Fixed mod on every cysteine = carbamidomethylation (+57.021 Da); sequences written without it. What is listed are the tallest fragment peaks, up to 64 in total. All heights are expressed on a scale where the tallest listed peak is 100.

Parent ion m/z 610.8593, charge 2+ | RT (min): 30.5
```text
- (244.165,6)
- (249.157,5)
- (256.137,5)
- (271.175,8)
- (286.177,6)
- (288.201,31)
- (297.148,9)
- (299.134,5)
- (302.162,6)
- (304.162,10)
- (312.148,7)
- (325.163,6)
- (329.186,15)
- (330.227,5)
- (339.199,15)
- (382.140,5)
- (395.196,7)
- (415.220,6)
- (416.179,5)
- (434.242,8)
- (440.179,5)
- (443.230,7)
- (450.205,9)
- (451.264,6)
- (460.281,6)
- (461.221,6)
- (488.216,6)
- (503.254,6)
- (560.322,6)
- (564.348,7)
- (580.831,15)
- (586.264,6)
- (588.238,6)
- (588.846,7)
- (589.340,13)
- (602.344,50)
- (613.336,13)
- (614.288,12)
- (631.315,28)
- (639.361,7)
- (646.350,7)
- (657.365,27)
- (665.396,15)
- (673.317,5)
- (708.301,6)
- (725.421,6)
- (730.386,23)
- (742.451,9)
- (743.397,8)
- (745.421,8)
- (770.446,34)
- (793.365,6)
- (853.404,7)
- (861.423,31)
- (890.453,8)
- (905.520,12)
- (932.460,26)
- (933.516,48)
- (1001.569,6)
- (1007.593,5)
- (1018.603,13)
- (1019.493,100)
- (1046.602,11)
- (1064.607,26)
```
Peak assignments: 288.201 is y2 +LR | 451.264 is y3 +Y | 564.348 is y4 +L | 665.396 is y5 +T | 1007.593 is y8 +TQI | 1064.607 is y9 +G | 443.230 is b4 | 657.365 is b6 +IT | 329.186 is b6++ | 770.446 is b7 +L | 933.516 is b8 +Y | 1046.602 is b9 +L | 271.175 is y2-NH3 | 434.242 is y3-NH3 | 639.361 is b6-H2O | 742.451 is a7 | 905.520 is a8 | 1018.603 is a9 | 602.344 is precursor-NH3++
Best hit: RGTQITLYLR - 99%
PTMs: none | Mass error: +0.3 ppm | Matched intensity: 41% | Bond coverage: 8 of 9 | Order not shown by the fragments: T3-Q4
Another precursor seems to contribute: VVSAMVNNDLR, charge 2, m/z 609.32; its peaks: 286.177 is b3 | 631.315 is y5 | 730.386 is y6 | 861.423 is y7 | 932.460 is y8 | 1019.493 is y9

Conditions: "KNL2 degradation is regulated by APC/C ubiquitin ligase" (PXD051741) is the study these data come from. Organism(s): Arabidopsis thaliana. Recorded for this sample: extract: IgG bead affinity purification, in-gel tryptic digest. Digestion protease: trypsin. Source instrument: maXis.